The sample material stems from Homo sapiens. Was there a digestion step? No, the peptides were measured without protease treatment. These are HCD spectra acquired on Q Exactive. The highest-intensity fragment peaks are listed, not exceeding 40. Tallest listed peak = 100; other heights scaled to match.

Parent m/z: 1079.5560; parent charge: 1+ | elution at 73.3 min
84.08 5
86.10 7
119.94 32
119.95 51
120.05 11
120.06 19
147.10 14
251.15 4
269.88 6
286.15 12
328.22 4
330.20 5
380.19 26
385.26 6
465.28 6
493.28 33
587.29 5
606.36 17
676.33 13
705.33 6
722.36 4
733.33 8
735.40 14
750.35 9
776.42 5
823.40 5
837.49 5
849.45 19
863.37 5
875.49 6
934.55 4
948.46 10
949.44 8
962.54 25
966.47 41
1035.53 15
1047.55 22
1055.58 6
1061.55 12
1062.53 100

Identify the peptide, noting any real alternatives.
REGPFYPTL 99%

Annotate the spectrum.
mz,ion
330.20,y3
286.15,b2
587.29,b5
750.35,b6
948.46,b8
733.33,b6-NH3
722.36,a6
1061.55,prec-H2O
1062.53,prec-NH3
86.10,imm L/I

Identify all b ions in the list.
b2, b5, b6 and b8.